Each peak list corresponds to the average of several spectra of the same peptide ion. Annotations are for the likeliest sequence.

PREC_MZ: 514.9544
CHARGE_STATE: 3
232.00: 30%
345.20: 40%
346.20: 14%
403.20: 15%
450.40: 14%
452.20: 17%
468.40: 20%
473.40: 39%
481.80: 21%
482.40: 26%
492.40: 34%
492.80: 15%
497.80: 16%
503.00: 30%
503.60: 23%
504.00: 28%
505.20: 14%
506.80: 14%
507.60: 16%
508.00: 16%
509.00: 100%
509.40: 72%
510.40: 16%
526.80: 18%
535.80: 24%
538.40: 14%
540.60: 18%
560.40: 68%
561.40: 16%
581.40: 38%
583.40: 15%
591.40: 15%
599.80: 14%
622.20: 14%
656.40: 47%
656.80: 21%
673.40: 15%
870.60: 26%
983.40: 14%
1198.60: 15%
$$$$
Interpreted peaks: 345.20 [y_3]; 450.40 [b_5-H2O]; 468.40 [b_5]; 473.40 [y_4]; 481.80 [y_9^2+]; 492.40 [b_10^2+]; 509.00 [parent-H2O^3+]; 526.80 [b_11-H2O^2+]; 535.80 [b_11^2+]; 538.40 [y_10^2+]; 560.40 [y_5]; 561.40 [y_5 isotope]; 581.40 [b_6]; 599.80 [b_12^2+]; 656.40 [b_13^2+]; 673.40 [y_6]; 870.60 [b_9]; 1198.60 [b_12]
Candidate: IGPSILSSDLSQLGR, 99%
Modifications: none | Chemical formula: C66H115N19O23 | Calculated mass: 1541.8413 Da | Explained intensity: 55% | Bond coverage: 7 of 14 | Residues whose order the peaks leave open: I1-I5, S7-D9, G14-R15

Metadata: The sample derives from Danio rerio. Frag. method: CID. Fragments were measured at unit resolution, so match them within 0.5 m/z.